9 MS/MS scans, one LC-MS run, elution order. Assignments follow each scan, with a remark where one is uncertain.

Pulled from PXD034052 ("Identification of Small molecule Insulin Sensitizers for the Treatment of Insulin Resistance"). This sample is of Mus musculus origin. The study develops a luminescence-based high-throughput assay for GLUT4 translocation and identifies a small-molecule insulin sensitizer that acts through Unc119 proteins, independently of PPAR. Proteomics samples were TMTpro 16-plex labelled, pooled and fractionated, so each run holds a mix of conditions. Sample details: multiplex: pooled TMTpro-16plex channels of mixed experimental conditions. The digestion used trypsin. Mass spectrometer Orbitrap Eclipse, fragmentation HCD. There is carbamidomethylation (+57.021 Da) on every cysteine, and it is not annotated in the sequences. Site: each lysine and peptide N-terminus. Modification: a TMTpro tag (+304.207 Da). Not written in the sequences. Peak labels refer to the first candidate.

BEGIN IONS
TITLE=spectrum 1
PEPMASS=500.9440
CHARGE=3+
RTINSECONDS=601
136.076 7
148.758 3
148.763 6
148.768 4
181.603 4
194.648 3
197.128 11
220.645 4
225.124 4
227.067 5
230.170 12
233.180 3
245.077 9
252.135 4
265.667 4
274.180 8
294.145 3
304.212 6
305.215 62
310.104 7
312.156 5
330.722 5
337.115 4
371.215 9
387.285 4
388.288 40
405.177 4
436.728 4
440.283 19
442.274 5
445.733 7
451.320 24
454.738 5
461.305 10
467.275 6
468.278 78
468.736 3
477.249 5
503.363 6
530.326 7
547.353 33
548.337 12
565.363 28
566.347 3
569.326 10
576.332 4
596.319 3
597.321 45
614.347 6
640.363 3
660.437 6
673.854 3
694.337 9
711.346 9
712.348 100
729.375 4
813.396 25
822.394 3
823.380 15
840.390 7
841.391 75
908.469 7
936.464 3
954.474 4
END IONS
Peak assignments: none made
Candidate sequences: none found

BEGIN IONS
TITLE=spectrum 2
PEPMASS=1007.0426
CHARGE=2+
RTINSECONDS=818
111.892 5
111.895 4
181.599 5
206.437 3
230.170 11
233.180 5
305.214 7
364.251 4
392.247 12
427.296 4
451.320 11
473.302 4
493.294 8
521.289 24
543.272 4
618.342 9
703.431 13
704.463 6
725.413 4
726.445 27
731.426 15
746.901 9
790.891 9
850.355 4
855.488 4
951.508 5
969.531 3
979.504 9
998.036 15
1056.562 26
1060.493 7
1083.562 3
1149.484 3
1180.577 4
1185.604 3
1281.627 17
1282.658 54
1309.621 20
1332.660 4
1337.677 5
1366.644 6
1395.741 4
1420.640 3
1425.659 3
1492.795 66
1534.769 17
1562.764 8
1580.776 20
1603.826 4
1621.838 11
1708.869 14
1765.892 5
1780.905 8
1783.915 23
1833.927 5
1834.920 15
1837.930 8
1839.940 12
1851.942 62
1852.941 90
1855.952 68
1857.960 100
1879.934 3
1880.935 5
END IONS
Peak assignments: cleaved tag (305.21), a1+ (364.25), b1+ (392.25), y1+ (451.32), a2+ (493.29), b2+ (521.29), b3+ (618.34), a4+ (703.43), y4+ (704.46), b4+ (731.43), y11++ (746.90), y5+ (855.49), y6+ (969.53), parent-H2O++ (998.04), y7+ (1056.56), y8+ (1185.60), a9+ (1281.63), y9+ (1282.66), b9+ (1309.62), b10+ (1366.64), y10+ (1395.74), y11+ (1492.80), a12+ (1534.77), b12+ (1562.76), y12-H2O+ (1603.83), y12+ (1621.84)
Candidate sequences:
  SEPIPESNEGPVK plus a sodium ion in place of a proton (+21.982 Da), site not determined 0.90

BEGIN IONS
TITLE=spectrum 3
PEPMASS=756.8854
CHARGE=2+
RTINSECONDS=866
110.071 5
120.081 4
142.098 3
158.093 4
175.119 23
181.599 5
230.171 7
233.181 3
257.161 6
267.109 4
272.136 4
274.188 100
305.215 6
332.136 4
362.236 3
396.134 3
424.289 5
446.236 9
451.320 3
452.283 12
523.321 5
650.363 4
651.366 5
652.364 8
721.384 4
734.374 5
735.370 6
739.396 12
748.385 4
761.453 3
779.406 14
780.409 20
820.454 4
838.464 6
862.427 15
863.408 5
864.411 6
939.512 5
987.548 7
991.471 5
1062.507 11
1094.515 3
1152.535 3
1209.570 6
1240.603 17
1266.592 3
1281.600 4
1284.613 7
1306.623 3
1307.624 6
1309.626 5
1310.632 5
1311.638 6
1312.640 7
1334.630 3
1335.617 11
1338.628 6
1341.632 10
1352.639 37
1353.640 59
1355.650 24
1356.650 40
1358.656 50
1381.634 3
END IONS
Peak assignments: Imm-F (120.08), y1-NH3+ (158.09), y1+ (175.12), y2-NH3+ (272.14), cleaved tag (305.22), b1+ (362.24), y5+ (650.36), y6+ (779.41), b6+ (863.41)
Candidate sequences:
  GAGT[Formyl]DEFTLNR 0.35

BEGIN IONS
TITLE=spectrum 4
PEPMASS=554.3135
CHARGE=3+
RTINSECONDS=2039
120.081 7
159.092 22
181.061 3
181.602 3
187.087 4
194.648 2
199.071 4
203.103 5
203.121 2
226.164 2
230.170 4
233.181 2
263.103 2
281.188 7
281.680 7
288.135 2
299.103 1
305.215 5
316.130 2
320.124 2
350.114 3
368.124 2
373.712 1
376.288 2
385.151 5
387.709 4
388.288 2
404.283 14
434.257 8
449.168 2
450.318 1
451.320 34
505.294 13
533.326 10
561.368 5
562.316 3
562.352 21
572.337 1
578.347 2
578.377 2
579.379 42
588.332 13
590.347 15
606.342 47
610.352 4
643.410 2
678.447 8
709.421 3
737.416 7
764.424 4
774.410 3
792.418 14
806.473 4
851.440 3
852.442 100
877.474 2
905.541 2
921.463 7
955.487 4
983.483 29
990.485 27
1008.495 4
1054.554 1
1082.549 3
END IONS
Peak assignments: Imm-F (120.08), y1++ (226.16), internal-FD (263.10), y2-NH3++ (281.68), cleaved tag (305.22), internal-GFD (320.12), a1+ (376.29), b1+ (404.28), internal-EGFD (449.17), y1+ (451.32), b2+ (533.33), y2-H2O+ (561.37), a3+ (562.35), b3-H2O+ (572.34), y2+ (579.38), b3+ (590.35), y3+ (678.45), a4+ (709.42), b4+ (737.42), b5+ (852.44), a6+ (955.49), b6+ (983.48), y6-NH3+ (1054.55), b7+ (1082.55)
Candidate sequences:
  VEGFDMVQK 0.99

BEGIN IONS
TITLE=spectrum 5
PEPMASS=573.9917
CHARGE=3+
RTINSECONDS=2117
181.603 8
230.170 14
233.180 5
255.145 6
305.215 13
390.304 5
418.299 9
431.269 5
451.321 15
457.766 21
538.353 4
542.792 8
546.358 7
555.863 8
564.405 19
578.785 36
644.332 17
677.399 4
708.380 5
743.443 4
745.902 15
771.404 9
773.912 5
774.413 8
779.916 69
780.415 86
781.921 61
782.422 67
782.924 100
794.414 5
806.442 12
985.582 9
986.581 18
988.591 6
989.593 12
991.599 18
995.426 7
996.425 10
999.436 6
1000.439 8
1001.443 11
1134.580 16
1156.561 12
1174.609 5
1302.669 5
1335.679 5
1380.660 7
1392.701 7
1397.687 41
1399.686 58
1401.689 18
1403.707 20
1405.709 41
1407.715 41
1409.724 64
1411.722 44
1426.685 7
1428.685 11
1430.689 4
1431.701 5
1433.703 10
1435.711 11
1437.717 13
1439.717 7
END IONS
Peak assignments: cleaved tag (305.22), a1+ (390.30), b1+ (418.30), y1+ (451.32), y5++ (457.77), b2+ (546.36), y2+ (564.41), b3+ (677.40), b4+ (806.44), b7+ (1156.56), y7+ (1174.61), y8+ (1302.67)
Candidate sequences:
  LQMEVNDIK, carrying a sodium ion in place of a proton (+21.982 Da) at an undetermined site 0.40

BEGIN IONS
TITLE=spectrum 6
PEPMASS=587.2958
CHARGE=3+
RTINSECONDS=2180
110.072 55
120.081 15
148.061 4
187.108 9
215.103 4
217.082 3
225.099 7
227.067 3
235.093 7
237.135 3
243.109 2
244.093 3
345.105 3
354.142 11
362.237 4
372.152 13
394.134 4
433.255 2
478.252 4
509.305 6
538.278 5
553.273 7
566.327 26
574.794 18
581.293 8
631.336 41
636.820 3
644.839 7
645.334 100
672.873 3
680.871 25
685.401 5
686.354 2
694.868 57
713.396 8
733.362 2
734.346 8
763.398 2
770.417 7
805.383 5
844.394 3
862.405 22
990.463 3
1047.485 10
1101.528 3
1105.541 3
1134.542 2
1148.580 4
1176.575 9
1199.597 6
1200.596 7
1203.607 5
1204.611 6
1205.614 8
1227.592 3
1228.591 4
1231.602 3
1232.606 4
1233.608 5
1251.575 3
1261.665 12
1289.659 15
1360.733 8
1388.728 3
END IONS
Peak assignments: none made
Candidate sequences: unidentified

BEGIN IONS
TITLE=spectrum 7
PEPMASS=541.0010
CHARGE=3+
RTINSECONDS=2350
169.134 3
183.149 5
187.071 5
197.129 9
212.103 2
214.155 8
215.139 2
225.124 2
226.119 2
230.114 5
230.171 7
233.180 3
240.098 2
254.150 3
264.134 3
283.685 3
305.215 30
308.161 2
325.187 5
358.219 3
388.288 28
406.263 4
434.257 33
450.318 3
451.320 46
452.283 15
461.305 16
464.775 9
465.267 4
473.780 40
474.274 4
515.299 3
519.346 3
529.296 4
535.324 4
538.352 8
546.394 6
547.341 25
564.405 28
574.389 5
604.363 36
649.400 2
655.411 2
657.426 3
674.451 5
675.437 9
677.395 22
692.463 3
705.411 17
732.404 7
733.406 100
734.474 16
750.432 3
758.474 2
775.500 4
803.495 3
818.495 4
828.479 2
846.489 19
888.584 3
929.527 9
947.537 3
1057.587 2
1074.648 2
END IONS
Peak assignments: internal-LT[Dehydrated]-CO (169.13), internal-GE (187.07), internal-LT[Dehydrated] (197.13), internal-T[Dehydrated]Q (212.10), cleaved tag (305.22), internal-LT[Dehydrated]Q (325.19), a1+ (406.26), b1+ (434.26), y1+ (451.32), a2+ (519.35), parent-NH3+++ (535.32), y2-H2O+ (546.39), b2+ (547.34), y2+ (564.41), b3+ (604.36), y3-H2O+ (674.45), y3-NH3+ (675.44), y3+ (692.46), a4+ (705.41), b4+ (733.41), y4-NH3+ (758.47), y4+ (775.50), a5+ (818.50), b5-H2O+ (828.48), b5+ (846.49), y5+ (888.58), b6+ (929.53), b7+ (1057.59), y7+ (1074.65)
Candidate sequences:
  EIGELT[Dehydrated]QLK 0.90

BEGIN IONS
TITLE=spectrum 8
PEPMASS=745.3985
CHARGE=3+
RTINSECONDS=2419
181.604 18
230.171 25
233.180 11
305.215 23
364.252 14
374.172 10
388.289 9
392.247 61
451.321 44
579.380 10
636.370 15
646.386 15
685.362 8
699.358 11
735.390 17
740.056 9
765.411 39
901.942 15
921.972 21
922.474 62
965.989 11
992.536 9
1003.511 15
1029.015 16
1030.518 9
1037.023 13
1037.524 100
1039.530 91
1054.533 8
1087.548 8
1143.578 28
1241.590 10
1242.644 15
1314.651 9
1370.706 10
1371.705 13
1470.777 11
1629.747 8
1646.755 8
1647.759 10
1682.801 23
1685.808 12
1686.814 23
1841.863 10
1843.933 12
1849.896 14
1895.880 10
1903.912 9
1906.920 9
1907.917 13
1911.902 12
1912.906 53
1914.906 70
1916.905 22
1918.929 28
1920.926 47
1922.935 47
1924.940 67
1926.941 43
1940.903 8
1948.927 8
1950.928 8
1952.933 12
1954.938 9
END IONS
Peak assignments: cleaved tag (305.22), a1+ (364.25), internal-PFE (374.17), b1+ (392.25), y1+ (451.32), y2+ (579.38), b3+ (636.37), y11++ (735.39), b4+ (765.41), y14++ (921.97), b6+ (992.54), y8+ (1143.58), y9+ (1242.64), y10+ (1370.71), y10+ M+1 (1371.71)
Candidate sequences:
  SPFEVQVGPEAGMQK and a sodium ion in place of a proton (+21.982 Da), position not fixed by the fragments 0.90

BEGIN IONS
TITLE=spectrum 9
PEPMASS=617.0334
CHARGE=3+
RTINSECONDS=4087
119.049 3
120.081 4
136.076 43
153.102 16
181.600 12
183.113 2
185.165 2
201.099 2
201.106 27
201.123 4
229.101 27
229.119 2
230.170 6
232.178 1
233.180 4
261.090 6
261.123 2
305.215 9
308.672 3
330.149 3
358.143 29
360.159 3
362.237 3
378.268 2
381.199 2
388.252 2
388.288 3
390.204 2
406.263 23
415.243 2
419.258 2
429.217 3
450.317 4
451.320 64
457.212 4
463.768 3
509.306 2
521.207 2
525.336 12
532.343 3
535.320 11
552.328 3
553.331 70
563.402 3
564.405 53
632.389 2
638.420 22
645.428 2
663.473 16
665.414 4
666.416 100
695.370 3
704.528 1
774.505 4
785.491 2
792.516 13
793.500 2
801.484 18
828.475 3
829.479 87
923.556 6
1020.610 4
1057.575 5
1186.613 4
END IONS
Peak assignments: Imm-F (120.08), Imm-Y (136.08), internal-PM-CO (201.11), internal-EV-CO (201.12), internal-PM (229.10), internal-EV (229.12), internal-ME (261.09), internal-YP (261.12), cleaved tag (305.22), internal-PME (358.14), internal-MEV (360.16), a1+ (378.27), y4-NH3++ (388.25), b1+ (406.26), y1+ (451.32), internal-PMEV (457.21), internal-YPME (521.21), a2+ (525.34), b2-H2O+ (535.32), b2+ (553.33), y2+ (564.41), a3+ (638.42), y3+ (663.47), b3+ (666.42), y4-H2O+ (774.51), y4+ (792.52), a4+ (801.48), b4+ (829.48), y5+ (923.56), y6+ (1020.61), b6+ (1057.58), b7+ (1186.61)
Candidate sequences:
  TFIYPMEVLK 0.99